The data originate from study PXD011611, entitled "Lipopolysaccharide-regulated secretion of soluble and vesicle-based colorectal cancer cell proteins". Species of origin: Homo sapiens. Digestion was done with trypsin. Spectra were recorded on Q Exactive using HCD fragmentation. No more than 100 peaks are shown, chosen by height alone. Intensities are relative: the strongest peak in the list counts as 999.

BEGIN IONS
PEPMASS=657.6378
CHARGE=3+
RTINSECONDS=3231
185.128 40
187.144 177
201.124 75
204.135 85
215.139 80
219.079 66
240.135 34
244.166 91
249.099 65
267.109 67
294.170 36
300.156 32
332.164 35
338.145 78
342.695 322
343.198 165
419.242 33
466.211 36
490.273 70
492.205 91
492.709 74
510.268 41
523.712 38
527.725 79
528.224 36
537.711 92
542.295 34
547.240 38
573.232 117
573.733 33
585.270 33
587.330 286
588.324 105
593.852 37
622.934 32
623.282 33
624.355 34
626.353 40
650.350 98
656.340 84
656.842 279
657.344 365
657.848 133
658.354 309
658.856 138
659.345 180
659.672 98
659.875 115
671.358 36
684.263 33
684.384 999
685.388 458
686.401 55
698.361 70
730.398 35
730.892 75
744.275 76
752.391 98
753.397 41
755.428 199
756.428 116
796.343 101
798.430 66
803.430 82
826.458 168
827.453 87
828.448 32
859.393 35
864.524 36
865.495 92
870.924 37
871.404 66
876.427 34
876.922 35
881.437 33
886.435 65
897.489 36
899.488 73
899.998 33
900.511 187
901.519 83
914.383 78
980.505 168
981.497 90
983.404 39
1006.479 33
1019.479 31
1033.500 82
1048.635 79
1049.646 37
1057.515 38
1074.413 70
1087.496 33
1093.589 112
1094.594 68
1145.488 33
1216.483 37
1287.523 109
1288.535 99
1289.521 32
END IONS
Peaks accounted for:
| m/z | ion |
|---|---|
| 419.242 | y3 |
| 490.273 | y4 |
| 587.330 | y5 |
| 294.170 | y5^2+ |
| 684.384 | y6 |
| 342.695 | y6^2+ |
| 755.428 | y7 |
| 826.458 | y8 |
| 897.489 | y9 |
| 1057.515 | y10 |
| 744.275 | b6 |
| 914.383 | b8 |
| 1074.413 | b9 |
| 537.711 | b9^2+ |
| 573.232 | b10^2+ |
| 1216.483 | b11 |
| 1287.523 | b12 |
| 240.135 | internal AAP |
| 510.268 | internal PPAPF |
| 343.198 | y6^2+ iso1 |
| 573.733 | b10^2+ iso1 |
| 685.388 | y6 iso1 |
| 756.428 | y7 iso1 |
| 1288.535 | b12 iso1 |
Interpretation: PHSDFC[+57.0215]LGC[+57.0215]AAAPPAPFR 99%
PTMs: carbamidomethylation on C6 and carbamidomethylation on C9 | Calculated mass: 1969.8927 Da | Observed mass: 1969.892 Da